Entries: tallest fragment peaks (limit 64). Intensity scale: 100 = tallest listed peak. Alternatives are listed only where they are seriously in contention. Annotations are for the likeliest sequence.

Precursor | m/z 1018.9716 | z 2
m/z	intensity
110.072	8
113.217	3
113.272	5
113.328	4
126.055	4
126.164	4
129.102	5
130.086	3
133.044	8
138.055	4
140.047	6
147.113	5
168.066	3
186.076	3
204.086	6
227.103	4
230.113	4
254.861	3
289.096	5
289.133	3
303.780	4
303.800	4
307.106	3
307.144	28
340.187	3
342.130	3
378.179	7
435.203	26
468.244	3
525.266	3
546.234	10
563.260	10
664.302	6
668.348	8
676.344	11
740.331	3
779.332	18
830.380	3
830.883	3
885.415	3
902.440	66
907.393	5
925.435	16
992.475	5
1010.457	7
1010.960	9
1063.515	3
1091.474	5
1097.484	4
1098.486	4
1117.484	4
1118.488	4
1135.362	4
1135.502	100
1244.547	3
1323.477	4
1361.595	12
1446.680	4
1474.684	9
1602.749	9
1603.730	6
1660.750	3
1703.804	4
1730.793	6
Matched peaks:
* 147.113 = y1 +K
* 307.144 = y2 +C(cam)
* 378.179 = y3 +A
* 435.203 = y4 +G
* 563.260 = y5 +Q
* 676.344 = y6 +L
* 902.440 = y8 +PE
* 230.113 = b2 +TQ
* 664.302 = b5 +YRD
* 779.332 = b6 +D
* 907.393 = b7 +Q
* 1135.502 = b9 +LD
* 1361.595 = b11 +PE
* 1474.684 = b12 +L
* 1602.749 = b13 +Q
* 830.380 = b14²⁺ +G
* 1730.793 = b15 +A
* 129.102 = y1-H2O
* 130.086 = y1-NH3
* 289.133 = y2-H2O
* 546.234 = y5-NH3
* 885.415 = y8-NH3
* 1117.484 = b9-H2O
* 1118.488 = b9-NH3
* 1446.680 = a12
* 1010.457 = precursor-NH3²⁺
* 227.103 = internal-PE
* 289.096 = internal-GAC(cam)
* 340.187 = internal-PEL
* 342.130 = internal-DPE
* 468.244 = internal-PELQ
* 525.266 = internal-PELQG
* 133.044 = immonium C(cam)
* 830.883 = b14²⁺ iso1
* 1010.960 = precursor-NH3²⁺ iso1
Shortlist:
#1 TQYRDDQLDPELQGAC(cam)K (99%)
Elemental formula: C84H133N25O32S
Calculated monoisotopic mass: 2035.9269 Da
Error: +0.8 ppm
Share of listed intensity explained: 75%
Backbone bonds with an ion: 11 of 16
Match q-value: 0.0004
Protein: Golgi apparatus protein 1-like isoform X1 (LOC116292546, A0A6P8HIS0)
Observed mass: 2035.929 Da
Stretches of unproven order: T1-Q2, Y3-D5, L8-D9, P10-E11

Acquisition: Taxonomy: Actinia fragacea. Experimental condition: extract: SDT buffer protein extract, trypsin digest. The digesting enzyme was trypsin. Which instrument and fragmentation? Q Exactive HF and HCD.